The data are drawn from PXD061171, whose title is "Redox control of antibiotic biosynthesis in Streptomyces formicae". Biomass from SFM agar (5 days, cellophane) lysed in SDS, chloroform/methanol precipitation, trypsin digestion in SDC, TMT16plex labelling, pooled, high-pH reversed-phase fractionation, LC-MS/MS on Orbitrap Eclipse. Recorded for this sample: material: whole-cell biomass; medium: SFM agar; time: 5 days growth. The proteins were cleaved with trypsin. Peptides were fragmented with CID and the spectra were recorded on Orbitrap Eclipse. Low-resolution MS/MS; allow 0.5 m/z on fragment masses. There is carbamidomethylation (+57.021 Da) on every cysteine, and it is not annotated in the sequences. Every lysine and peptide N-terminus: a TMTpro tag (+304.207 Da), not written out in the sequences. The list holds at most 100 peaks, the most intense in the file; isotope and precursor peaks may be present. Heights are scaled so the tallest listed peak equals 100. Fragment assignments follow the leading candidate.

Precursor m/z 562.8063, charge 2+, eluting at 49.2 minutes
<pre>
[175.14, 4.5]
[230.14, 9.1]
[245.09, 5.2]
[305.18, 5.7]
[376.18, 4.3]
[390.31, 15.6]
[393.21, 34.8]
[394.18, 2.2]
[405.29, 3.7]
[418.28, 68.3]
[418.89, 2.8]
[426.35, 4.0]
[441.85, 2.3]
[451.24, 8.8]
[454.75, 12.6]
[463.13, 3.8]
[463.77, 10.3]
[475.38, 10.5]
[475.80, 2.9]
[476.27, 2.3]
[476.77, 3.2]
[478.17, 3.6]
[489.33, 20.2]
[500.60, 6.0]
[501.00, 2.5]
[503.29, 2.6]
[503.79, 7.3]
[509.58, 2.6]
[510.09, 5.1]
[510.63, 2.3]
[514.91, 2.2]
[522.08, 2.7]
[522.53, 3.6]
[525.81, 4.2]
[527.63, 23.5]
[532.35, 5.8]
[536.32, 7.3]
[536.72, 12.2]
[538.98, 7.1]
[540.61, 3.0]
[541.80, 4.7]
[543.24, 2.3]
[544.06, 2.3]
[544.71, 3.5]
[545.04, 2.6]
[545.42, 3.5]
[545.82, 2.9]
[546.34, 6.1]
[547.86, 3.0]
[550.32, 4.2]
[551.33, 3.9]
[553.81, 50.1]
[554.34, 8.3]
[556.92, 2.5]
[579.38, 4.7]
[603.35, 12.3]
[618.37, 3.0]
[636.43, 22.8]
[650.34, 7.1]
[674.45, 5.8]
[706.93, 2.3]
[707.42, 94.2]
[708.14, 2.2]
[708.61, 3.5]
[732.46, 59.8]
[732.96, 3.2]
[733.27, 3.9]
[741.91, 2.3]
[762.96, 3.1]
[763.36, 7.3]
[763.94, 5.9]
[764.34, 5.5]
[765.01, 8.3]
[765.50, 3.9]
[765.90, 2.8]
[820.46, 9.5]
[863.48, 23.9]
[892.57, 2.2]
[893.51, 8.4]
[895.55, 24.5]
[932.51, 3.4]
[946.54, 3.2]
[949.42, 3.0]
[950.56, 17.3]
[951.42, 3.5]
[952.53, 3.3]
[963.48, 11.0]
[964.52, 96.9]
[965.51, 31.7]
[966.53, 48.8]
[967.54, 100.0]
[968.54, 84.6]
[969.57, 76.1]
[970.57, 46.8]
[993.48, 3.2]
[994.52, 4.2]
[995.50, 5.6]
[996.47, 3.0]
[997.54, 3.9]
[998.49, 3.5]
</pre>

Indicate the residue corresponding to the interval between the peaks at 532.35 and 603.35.
The match is alanine (A): gap 71.00, residue mass 71.04.

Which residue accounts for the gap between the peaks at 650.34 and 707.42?
Difference 57.08, in line with glycine (G) (residue mass 57.02).

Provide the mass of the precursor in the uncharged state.
From (m/z − 1.00728) × 2 we get 1123.598 Da.

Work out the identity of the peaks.
m/z 707.42: y_7
m/z 418.28: b_1
m/z 732.46: b_5
m/z 553.81: precursor-H2O^2
m/z 393.21: y_3
m/z 863.48: b_6
m/z 950.56: b_7
m/z 390.31: a_1
m/z 603.35: b_4
m/z 475.38: b_2
m/z 650.34: y_6
m/z 532.35: b_3
m/z 175.14: y_1
m/z 376.18: y_3-NH3
m/z 951.42: b_7+i
m/z 932.51: b_7-H2O
m/z 394.18: y_3+i

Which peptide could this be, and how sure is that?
{"LGGAEMSR": "98%"}

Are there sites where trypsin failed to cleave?
No missed cleavages.

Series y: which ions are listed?
y1, y3, y6 and y7.

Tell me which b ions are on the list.
b1, b2, b3, b4, b5, b6 and b7.